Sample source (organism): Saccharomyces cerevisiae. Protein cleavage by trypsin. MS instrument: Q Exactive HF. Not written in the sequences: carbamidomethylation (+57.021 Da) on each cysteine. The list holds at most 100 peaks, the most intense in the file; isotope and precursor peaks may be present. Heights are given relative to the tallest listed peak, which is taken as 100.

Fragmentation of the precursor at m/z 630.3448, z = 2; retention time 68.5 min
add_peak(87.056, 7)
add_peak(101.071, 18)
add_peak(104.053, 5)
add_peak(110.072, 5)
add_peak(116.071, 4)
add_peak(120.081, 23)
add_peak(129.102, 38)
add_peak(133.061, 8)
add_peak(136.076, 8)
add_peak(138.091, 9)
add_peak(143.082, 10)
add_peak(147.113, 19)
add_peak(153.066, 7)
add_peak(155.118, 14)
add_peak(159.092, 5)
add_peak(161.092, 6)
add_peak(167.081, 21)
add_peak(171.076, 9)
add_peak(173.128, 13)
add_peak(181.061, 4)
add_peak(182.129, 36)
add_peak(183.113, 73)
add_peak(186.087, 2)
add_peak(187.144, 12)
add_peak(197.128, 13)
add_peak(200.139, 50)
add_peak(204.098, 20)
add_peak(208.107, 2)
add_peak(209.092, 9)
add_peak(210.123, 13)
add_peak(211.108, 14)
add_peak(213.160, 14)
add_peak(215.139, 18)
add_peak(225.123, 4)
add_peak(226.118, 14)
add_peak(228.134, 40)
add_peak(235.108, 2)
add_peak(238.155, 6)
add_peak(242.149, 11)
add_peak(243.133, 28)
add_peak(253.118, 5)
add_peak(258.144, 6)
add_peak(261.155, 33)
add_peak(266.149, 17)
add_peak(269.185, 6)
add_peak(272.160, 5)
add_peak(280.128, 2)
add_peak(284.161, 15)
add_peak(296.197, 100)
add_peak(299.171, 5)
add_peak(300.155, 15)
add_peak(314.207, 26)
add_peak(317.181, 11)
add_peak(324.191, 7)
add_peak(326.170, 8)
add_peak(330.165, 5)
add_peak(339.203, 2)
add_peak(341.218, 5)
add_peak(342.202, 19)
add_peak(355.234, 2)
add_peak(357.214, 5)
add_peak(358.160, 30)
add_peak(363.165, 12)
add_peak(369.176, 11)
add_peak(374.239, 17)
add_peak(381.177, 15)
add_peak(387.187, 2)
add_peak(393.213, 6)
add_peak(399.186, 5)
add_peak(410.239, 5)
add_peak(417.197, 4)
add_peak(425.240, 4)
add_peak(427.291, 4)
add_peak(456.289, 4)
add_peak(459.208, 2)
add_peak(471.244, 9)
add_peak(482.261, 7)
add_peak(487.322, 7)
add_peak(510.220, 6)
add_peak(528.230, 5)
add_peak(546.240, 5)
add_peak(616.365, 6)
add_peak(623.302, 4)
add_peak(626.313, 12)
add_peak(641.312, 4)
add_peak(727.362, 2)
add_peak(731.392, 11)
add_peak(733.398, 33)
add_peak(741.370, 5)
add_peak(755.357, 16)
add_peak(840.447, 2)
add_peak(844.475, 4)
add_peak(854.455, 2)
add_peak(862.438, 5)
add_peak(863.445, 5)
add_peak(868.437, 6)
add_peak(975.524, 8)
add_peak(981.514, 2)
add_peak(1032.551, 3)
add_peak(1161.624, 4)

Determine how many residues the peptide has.
Number of residues: 11.

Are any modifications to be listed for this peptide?
No.

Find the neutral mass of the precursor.
A neutral mass of 1258.675 Da follows from (m/z − 1.00728) × 2.

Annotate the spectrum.
147.113: y1
261.155: y2
374.239: y3
487.322: y4
616.365: y5
731.392: y6
844.475: y7
1032.551: y9
228.134: b2
129.102: y1-H2O
357.214: y3-NH3
210.123: b2-H2O
211.108: b2-NH3
399.186: b4-NH3
626.313: b6-H2O
755.357: b7-H2O
868.437: b8-H2O
981.514: b9-H2O
101.071: a1
200.139: a2
330.165: int. TLD
341.218: int. LLN
358.160: int. LDE
417.197: int. STLD
459.208: int. TLDE
471.244: int. LDEL
87.056: immonium N

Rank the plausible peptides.
QVSTLDELLNK
Estimated probability: 0.99
Competing matches: nothing close

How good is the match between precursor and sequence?
The expected m/z is 630.3457, making the error -1.5 ppm.

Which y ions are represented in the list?
y1, y2, y3, y4, y5, y6, y7 and y9.

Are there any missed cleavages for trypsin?
Count: 0.